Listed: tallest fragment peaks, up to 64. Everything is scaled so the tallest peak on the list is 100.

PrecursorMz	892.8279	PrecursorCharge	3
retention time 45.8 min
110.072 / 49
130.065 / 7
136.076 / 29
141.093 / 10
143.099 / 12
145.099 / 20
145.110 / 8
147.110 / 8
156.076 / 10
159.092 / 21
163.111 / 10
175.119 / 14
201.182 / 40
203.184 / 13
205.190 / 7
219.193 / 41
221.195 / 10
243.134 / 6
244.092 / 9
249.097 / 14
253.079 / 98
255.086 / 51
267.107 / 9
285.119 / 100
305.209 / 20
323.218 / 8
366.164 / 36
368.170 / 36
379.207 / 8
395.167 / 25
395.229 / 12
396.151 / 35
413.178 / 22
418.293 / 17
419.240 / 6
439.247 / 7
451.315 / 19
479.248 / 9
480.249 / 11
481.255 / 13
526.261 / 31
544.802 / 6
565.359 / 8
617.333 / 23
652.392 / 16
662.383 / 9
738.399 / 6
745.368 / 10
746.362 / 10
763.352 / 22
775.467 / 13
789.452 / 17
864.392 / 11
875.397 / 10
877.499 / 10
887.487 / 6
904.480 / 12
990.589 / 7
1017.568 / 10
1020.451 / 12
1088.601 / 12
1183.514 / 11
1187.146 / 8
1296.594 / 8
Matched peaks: y(1)+ = 451.315 | y(2)+ = 565.359 | y(3)+ = 652.392 | y(4)+ = 789.452 | y(4)++ = 395.229 | y(5)+ = 904.480 | y(6)+ = 1017.568 | y(7)+ = 1088.601 | y(7)++ = 544.802 | b(5)+ = 877.499 | b(5)++ = 439.247 | b(6)+ = 990.589 | b(8)++ = 617.333 | b(10)++ = 738.399 | H immonium = 110.072
Ranked matches: {"K(+304.21)LESDINELEIALDHSNK(+304.21)": "probable", "(+304.21)-KLESDINELEIALDHSNK(+304.21)": "outside chance"}
The fragments leave the site open.
Modified residues: an iTRAQ 8-plex tag on K1 and an iTRAQ 8-plex tag on K18
Precursor mass error: +1.0 ppm
Bond coverage: 11 of 17
Observed mass: 2675.462 Da
Order not shown by the fragments: K1-D5, N7-E8, L9-E10

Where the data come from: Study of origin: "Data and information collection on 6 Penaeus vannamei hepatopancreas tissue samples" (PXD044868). Sample: Penaeus vannamei. Shrimp (Penaeus vannamei) were injected with dsRNA against interferon regulatory factor (PvIRF) or control EGFP dsRNA, then infected with white spot syndrome virus 12 h later. Hepatopancreas was collected 12 h after infection, pooled into three subgroups per group, and profiled by iTRAQ quantitative proteomics. Experimental condition: material: hepatopancreas; treatment: white spot syndrome virus infection; time: 12 h post infection. Digestion of the proteins employed trypsin. Spectrometer: Q Exactive HF.